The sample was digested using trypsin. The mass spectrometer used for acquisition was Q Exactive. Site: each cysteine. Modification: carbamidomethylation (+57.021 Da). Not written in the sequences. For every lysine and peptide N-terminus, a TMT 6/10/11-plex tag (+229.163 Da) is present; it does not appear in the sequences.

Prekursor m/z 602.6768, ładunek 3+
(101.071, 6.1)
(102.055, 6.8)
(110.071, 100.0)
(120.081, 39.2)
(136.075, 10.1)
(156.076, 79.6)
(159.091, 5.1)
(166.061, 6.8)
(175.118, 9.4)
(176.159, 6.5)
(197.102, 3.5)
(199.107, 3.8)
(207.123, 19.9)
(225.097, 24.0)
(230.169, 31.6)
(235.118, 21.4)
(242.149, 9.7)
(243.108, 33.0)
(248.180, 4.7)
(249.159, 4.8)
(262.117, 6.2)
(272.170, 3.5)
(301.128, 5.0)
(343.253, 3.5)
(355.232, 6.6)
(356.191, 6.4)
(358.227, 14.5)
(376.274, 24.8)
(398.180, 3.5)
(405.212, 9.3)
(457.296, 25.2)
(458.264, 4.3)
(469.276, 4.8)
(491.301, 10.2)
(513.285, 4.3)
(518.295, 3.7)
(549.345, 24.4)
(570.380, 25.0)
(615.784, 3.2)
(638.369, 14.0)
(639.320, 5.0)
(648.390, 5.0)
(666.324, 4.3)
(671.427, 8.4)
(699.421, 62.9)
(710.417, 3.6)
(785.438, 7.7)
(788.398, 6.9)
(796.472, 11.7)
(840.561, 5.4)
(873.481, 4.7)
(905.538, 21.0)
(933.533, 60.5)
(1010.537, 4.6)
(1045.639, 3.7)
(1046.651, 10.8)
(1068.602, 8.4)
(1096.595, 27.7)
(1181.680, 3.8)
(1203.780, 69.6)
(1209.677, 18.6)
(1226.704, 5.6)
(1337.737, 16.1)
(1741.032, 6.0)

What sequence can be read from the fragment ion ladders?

Taking the precursor at m/z 602.6768 with its charge of 3+, we get a neutral mass of 1805.009 Da.

The y ladder begins at 19.018 (water plus a proton) and is read from the C-terminus:
y1 156.076: +137.058 = H
y2 243.108: +87.032 = S
y3 356.191: +113.083 = L/I
y4 469.276: +113.085 = L/I
y6 710.417: +241.141 = a gap that could be L/I + Q
y7 873.481: +163.064 = Y
y8 1010.537: +137.056 = H
What remains between the final y ion and the whole peptide (MH+)? 795.48 = an unresolved gap

Take a proton (1.007) as the start and read the b series from the N-terminus:
b1 358.227: +357.220 = Q with the terminal +229.16
b2 457.296: +99.069 = V
b3 570.380: +113.084 = L/I
b4 699.421: +129.041 = E
b5 796.472: +97.051 = P
b6 933.533: +137.061 = H
b7 1096.595: +163.062 = Y
b8 1209.677: +113.082 = L/I
b9 1337.737: +128.060 = Q

We match the spectrum to QVLEPHYIQLLSH, calculated mass 1805.004 Da. Caveat: nothing in these steps tells L from I.

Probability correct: 99%
Interpreted peaks: 156.076 (y_1); 243.108 (y_2); 356.191 (y_3); 469.276 (y_4); 710.417 (y_6); 873.481 (y_7); 1010.537 (y_8); 358.227 (b_1); 457.296 (b_2); 570.380 (b_3); 699.421 (b_4); 796.472 (b_5); 933.533 (b_6); 1096.595 (b_7); 1209.677 (b_8); 1337.737 (b_9); 225.097 (y_2-H2O); 458.264 (b_6-H2O++); 671.427 (a_4); 905.538 (a_6); 1068.602 (a_7); 1181.680 (a_8); 207.123 (internal PH-CO); 235.118 (internal PH); 242.149 (internal IQ); 301.128 (internal HY); 355.232 (internal IQL); 398.180 (internal PHY); 405.212 (internal YIQ); 518.295 (internal YIQL); 639.320 (internal PHYIQ); 101.071 (immonium Q); 102.055 (immonium E); 110.071 (immonium H); 136.075 (immonium Y); 230.169 (whole tag)